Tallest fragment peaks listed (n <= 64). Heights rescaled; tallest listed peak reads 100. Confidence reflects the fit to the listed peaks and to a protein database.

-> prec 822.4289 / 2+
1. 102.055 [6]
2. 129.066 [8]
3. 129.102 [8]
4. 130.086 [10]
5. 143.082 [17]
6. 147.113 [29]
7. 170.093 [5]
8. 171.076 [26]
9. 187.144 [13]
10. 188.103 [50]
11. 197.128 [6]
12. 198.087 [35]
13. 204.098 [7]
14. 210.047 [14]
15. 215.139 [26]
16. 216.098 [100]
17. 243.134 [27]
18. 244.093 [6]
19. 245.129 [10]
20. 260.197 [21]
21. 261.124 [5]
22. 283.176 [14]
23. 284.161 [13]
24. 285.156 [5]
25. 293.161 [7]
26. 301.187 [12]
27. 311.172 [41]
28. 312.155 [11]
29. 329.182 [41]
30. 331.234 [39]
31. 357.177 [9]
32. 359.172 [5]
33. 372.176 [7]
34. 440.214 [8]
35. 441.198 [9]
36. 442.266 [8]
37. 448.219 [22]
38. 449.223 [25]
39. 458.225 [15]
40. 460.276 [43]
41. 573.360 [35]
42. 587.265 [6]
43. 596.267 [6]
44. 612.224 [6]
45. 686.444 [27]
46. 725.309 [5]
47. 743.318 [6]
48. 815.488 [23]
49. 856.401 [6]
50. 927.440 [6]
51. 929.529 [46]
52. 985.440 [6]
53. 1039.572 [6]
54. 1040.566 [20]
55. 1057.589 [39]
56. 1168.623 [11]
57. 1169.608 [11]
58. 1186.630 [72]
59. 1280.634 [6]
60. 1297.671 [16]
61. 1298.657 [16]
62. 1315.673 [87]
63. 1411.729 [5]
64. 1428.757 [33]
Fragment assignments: 102.055 (imm E), 129.102 (y1-H2O), 130.086 (y1-NH3), 147.113 (y1), 187.144 (internal TL-CO), 188.103 (a2), 197.128 (internal TL-H2O), 198.087 (b2-H2O), 215.139 (internal TL), 216.098 (b2), 243.134 (internal LE), 244.093 (internal NE), 260.197 (y2), 301.187 (a3), 311.172 (b3-H2O), 312.155 (b3-NH3), 329.182 (b3), 331.234 (y3), 357.177 (internal NEL), 372.176 (internal LEE), 440.214 (b4-H2O), 441.198 (b4-NH3), 442.266 (y4-H2O), 458.225 (b4), 460.276 (y4), 573.360 (y5), 587.265 (b5), 686.444 (y6), 815.488 (y7), 929.529 (y8), 1039.572 (y9-H2O), 1040.566 (y9-NH3), 1057.589 (y9), 1168.623 (y10-H2O), 1169.608 (y10-NH3), 1186.630 (y10), 1297.671 (y11-H2O), 1298.657 (y11-NH3), 1315.673 (y11), 1411.729 (y12-NH3), 1428.757 (y12)
Call: NTLEEQNELLEALK (prob. 99%)
Mods: none; Chemical formula: C70H118N18O27; Calculated mass: 1642.8414 Da; Precursor mass error: +1.1 ppm; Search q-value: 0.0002; From protein: Myosin heavy chain, striated muscle-like isoform X1 (LOC116299520, A0A6P8IE54); Residues the ladder does not order: N1-T2

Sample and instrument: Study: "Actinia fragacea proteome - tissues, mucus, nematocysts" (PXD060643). The material is from Actinia fragacea. Recorded for this sample: extract: SDT buffer protein extract, trypsin digest. Enzyme used for proteolysis: trypsin. Instrument and fragmentation method: Q Exactive HF, HCD.